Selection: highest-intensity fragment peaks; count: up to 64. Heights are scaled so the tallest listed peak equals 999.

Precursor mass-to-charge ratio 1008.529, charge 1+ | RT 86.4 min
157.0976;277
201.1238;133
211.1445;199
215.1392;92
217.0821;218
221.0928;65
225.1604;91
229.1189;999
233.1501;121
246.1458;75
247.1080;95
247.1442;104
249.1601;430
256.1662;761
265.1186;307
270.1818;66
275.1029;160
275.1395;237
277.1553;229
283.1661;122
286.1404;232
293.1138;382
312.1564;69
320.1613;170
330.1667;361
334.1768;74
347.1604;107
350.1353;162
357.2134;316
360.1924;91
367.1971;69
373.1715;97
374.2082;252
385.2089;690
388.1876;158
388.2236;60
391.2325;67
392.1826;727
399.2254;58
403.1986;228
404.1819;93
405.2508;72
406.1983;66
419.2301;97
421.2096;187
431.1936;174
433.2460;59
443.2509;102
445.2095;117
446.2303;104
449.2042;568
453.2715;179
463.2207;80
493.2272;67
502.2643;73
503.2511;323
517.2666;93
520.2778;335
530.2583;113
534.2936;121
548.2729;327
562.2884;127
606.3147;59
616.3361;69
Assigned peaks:
157.0976  b(2)
215.1392  y(2)-18
233.1501  y(2)
256.1662  b(3)
330.1667  y(3)-18
357.2134  a(4)
367.1971  b(4)-18
385.2089  b(4)
443.2509  y(4)-18
520.2778  a(5)
530.2583  b(5)-18
548.2729  b(5)
606.3147  y(5)-18
Peptide call: GVVEYIDTL (almost certain, 99%)
PTMs: none
Chemical formula: C46H73N9O16
Monoisotopic mass: 1007.5175 Da
Explained intensity: 28%
Bond coverage: 5 of 8
Protein match: DNA-directed RNA polymerase II subunit RPB2 (POLR2B, P30876)
Order taken from the database: G1-V2, I6-D7, T8-L9

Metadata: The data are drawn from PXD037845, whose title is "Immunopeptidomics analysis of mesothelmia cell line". The sample is from Homo sapiens. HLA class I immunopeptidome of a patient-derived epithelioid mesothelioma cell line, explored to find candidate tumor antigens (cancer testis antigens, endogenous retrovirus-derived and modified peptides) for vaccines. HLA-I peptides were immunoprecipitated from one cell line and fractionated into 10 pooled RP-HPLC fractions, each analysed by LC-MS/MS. Protease digestion: not performed. Instrument = Orbitrap Fusion.